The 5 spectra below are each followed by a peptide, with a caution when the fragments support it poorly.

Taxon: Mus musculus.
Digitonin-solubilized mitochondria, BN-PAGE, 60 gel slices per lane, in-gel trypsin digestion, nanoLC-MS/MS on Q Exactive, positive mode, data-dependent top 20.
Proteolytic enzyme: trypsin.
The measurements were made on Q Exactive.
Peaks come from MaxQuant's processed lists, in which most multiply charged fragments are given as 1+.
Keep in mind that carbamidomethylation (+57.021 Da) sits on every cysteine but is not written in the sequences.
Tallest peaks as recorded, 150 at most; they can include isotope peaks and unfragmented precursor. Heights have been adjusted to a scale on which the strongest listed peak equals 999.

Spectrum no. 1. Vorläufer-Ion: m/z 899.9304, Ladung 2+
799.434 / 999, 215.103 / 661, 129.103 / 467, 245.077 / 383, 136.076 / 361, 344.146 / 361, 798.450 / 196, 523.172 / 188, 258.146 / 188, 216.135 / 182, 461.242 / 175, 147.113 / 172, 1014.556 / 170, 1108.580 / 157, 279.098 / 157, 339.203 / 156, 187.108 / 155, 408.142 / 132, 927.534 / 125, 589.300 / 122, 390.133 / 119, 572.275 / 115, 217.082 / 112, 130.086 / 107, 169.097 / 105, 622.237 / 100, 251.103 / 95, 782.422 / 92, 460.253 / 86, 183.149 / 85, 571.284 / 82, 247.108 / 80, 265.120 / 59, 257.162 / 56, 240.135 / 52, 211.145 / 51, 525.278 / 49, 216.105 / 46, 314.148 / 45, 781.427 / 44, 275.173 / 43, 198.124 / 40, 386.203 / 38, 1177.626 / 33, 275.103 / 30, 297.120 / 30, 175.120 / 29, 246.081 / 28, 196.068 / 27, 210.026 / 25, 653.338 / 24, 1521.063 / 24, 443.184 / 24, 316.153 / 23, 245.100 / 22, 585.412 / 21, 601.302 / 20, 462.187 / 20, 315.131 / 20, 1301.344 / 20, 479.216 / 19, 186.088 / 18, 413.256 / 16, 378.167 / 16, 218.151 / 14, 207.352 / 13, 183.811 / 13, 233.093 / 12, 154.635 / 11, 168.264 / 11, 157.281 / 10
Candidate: VDEYDYSKPIQGQ(+0.98)QK
Confidence in the match: 75%
Could also be: VDEYDYSKPIQ(+0.98)GQQK [25%]
Protein match: Succinate dehydrogenase [ubiquinone] flavoprotein subunit, mitochondrial (Sdha, Q8K2B3)
Annotated peaks (best match):
y1: 147.113
y2: 275.173
y5: 589.300
y7: 799.434
y8: 927.534
y9: 1014.556
y10: 1177.626
b2: 215.103
b3: 344.146
b5: 622.237
y1-18: 129.103
y1-17: 130.086
y2-18: 257.162
y2-17: 258.146
y3-18: 386.203
y5-17: 572.275
a2: 187.108
a3: 316.153
int. PI-28: 183.149
int. QG: 186.088
int. SK-18: 198.124
int. PI: 211.145
int. SK: 216.135
int. DE-28: 217.082
int. YS-18: 233.093
int. DE: 245.077
int. YS: 251.103
int. YD: 279.098
int. QGQ(+0.98): 315.131
int. PIQ: 339.203
int. DEY-18: 390.133
int. DEY: 408.142
int. DEYD: 523.172
imm Y: 136.076
b2 M+1: 216.105
int. DE M+1: 246.081

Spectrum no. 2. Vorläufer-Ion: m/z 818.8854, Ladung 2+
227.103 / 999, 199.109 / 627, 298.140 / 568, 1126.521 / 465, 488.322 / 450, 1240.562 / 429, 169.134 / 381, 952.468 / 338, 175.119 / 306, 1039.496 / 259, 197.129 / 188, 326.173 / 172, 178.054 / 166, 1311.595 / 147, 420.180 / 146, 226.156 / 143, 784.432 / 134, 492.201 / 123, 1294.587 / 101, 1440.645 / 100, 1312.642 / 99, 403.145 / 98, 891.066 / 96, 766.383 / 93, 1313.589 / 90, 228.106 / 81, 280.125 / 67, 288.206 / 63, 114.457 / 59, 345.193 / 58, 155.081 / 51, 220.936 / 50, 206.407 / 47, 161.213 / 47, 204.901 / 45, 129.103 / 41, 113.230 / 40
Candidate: VPEANSSWM(+31.99)DTVIR
Confidence in the match: 80%
Could also be: VPEANSSW(+31.99)MDTVIR [5%]
Protein match: Dihydrolipoyllysine-residue acetyltransferase component of pyruvate dehydrogenase complex, mitochondrial (Dlat, Q8BMF4)
Annotated peaks (best match):
y1: 175.119
y2: 288.206
y4: 488.322
y6: 766.383
y7: 952.468
y8: 1039.496
y9: 1126.521
y10: 1240.562
y11: 1311.595
y12: 1440.645
b2: 197.129
b3: 326.173
y11-17: 1294.587
a2: 169.134
int. PE-28: 199.109
int. PE: 227.103
int. PEA: 298.140
int. PE M+1: 228.106

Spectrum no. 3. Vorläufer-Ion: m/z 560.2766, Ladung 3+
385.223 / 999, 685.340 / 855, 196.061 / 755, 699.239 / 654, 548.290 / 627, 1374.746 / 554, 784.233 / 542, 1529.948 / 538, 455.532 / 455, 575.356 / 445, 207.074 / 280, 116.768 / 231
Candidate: RLDYHISVQNM(+15.99)MR
Confidence in the match: 20%
Could also be: RLDYHISVQNMM(+15.99)R [15%]
Annotated peaks (best match):
b3: 385.223
b4: 548.290
b5: 685.340

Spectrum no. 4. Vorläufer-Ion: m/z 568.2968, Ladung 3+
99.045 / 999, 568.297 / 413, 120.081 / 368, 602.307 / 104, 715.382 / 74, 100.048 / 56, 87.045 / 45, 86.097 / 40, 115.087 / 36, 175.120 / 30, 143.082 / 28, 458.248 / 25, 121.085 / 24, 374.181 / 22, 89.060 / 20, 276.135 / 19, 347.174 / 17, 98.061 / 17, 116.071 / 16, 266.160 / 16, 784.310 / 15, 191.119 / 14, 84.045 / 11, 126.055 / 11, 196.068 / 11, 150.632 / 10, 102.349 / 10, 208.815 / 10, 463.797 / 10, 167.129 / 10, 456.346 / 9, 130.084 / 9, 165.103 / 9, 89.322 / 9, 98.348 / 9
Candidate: PSEDQVSKTSIGWLR
Confidence in the match: 35%
Could also be: none close
Annotated peaks:
y1: 175.120
y4(2+): 266.160
precursor(3+): 568.297
imm E-18: 84.045
imm L/I: 86.097

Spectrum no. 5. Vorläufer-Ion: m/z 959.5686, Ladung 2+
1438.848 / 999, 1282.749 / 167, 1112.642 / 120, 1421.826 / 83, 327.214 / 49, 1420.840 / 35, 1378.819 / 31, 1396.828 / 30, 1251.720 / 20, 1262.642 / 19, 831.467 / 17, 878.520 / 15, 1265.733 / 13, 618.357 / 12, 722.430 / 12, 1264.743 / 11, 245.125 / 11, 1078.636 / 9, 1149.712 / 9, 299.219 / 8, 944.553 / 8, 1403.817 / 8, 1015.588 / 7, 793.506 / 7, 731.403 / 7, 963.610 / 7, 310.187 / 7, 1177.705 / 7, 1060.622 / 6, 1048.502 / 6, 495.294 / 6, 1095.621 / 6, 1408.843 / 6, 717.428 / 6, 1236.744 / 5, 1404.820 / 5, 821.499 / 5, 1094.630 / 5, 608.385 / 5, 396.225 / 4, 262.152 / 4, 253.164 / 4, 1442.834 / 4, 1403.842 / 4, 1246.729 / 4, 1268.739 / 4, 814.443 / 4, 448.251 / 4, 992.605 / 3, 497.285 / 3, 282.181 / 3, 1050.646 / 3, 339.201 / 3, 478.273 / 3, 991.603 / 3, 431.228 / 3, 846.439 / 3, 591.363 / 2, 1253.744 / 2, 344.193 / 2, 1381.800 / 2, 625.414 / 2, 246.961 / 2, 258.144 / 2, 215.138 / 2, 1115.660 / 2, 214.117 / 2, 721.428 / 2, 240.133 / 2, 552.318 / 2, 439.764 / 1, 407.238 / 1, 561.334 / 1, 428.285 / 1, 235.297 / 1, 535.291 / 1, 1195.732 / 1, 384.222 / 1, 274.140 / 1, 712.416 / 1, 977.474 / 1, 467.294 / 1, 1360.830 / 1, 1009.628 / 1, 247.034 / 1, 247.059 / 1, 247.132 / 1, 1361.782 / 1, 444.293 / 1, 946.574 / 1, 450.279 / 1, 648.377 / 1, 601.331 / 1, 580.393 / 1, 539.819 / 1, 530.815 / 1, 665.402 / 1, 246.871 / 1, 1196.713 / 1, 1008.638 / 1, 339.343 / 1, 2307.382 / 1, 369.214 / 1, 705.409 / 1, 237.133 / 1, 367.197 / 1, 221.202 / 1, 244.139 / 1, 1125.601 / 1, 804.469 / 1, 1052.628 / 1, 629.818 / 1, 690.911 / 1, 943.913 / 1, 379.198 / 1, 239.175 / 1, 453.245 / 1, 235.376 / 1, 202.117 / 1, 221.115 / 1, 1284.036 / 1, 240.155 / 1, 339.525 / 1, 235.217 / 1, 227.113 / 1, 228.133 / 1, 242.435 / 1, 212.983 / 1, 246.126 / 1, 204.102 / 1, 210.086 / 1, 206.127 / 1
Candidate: QVHALRIILDN(+0.98)LQAKGK
Confidence in the match: 25%
Could also be: QVHALRIILDNLQAKGK picked at isotope +1 [10%]; QVHALRIILDNLQ(+0.98)AKGK [10%]
Annotated peaks (best match):
b2: 228.133
b6: 705.409